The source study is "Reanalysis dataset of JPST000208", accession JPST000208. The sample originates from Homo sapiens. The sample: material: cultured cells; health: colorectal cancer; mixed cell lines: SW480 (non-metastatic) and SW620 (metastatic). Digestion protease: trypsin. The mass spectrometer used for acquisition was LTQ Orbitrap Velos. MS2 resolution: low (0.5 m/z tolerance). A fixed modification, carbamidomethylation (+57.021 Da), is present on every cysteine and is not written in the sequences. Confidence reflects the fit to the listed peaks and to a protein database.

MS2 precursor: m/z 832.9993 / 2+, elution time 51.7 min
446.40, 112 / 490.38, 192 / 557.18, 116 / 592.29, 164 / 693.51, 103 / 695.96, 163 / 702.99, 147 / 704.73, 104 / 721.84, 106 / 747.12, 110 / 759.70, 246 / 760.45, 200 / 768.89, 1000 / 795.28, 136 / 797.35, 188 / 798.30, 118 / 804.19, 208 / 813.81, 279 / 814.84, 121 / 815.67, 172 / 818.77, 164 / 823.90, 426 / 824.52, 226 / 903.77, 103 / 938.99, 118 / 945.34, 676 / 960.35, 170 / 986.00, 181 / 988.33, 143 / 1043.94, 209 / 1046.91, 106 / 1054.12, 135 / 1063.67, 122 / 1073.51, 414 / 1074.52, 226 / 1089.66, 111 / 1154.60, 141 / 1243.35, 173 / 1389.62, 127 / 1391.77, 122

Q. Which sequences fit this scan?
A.
- LYGRLTQIKGLFQK	98%

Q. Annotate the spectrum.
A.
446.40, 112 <?> / 490.38, 192 <b4> / 557.18, 116 <?> / 592.29, 164 <y5> / 693.51, 103 <?> / 695.96, 163 <b12²⁺> / 702.99, 147 <?> / 704.73, 104 <?> / 721.84, 106 <?> / 747.12, 110 <?> / 759.70, 246 <?> / 760.45, 200 <?> / 768.89, 1000 <?> / 795.28, 136 <?> / 797.35, 188 <?> / 798.30, 118 <?> / 804.19, 208 <?> / 813.81, 279 <?> / 814.84, 121 <?> / 815.67, 172 <?> / 818.77, 164 <?> / 823.90, 426 <parent-H2O²⁺> / 824.52, 226 <?> / 903.77, 103 <?> / 938.99, 118 <?> / 945.34, 676 <b8> / 960.35, 170 <?> / 986.00, 181 <?> / 988.33, 143 <?> / 1043.94, 209 <?> / 1046.91, 106 <?> / 1054.12, 135 <?> / 1063.67, 122 <?> / 1073.51, 414 <b9> / 1074.52, 226 <b9 13C> / 1089.66, 111 <?> / 1154.60, 141 <?> / 1243.35, 173 <?> / 1389.62, 127 <?> / 1391.77, 122 <?>

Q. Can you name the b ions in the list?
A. b4, b8, b9 and b12.